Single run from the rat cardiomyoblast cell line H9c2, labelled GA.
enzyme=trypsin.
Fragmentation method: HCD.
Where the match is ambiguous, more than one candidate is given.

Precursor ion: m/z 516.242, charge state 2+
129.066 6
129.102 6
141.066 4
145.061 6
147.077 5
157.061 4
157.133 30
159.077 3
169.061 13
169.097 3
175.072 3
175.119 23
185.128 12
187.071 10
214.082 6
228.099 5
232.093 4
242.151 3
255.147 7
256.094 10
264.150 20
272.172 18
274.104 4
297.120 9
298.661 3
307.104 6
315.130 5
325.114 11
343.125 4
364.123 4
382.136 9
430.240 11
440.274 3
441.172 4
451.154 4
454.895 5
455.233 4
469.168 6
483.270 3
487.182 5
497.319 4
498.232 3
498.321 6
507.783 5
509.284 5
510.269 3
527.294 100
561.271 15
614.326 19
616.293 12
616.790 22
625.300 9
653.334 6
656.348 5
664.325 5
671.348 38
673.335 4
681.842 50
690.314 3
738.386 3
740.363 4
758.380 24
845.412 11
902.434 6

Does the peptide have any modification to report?
None to report.

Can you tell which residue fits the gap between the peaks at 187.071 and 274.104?
Taking the difference yields 87.033, in agreement with serine (S), residue mass 87.032.

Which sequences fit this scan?
EGSSGSPGTPR (almost certain)

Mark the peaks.
145.061 → int(GS)
147.077 → int(SS-CO)
157.061 → int(SS-H2O)
159.077 → a2
169.061 → b2-H2O
175.072 → int(SS)
175.119 → y1
187.071 → b2
214.082 → int(GSS-H2O)
232.093 → int(GSS)
255.147 → y2-NH3
256.094 → b3-H2O
264.150 → y5++
272.172 → y2
274.104 → b3
298.661 → y6-H2O++
343.125 → b4-H2O
430.240 → y4
487.182 → b6-H2O
509.284 → y5-H2O
510.269 → y5-NH3
527.294 → y5
614.326 → y6
653.334 → y7-H2O
671.348 → y7
740.363 → y8-H2O
758.380 → y8
845.412 → y9
902.434 → y10

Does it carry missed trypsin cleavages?
None.

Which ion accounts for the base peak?
The ion at m/z 527.294 is y5, corresponding to the last 5 residues (PGTPR), charge 1+.